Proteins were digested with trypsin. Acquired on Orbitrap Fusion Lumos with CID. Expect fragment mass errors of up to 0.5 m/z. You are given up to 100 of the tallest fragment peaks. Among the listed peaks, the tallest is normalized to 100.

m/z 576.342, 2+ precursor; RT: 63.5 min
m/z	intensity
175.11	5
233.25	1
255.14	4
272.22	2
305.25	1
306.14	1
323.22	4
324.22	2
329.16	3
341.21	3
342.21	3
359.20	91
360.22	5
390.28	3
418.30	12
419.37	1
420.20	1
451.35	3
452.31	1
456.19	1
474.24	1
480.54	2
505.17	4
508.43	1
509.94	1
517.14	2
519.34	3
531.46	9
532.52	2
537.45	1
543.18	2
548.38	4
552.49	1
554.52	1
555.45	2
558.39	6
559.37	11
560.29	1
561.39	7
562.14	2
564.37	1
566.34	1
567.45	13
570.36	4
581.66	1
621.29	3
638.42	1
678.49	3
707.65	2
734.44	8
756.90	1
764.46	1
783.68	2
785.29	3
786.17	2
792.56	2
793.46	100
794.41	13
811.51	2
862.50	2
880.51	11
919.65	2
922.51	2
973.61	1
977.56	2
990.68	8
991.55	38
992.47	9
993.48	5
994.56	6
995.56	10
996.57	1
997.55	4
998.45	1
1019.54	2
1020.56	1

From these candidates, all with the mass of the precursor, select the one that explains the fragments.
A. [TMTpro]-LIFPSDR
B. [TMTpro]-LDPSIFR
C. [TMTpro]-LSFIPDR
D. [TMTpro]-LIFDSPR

[TMTpro]-LIFDSPR, listed as D.

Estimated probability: 99%
Ions assigned: [(175.11, "y1+ +R"), (272.22, "y2+ +P"), (359.20, "y3+ +S"), (621.29, "y5+ +FD"), (734.44, "y6+ +I"), (418.30, "b1+ +[TMTpro]-L"), (531.46, "b2+ +I"), (678.49, "b3+ +F"), (793.46, "b4+ +D"), (880.51, "b5+ +S"), (977.56, "b6+ +P"), (255.14, "y2-NH3+"), (341.21, "y3-H2O+"), (390.28, "a1+"), (567.45, "parent-H2O++"), (360.22, "y3+ isotope"), (419.37, "b1+ isotope"), (532.52, "b2+ isotope"), (794.41, "b4+ isotope")]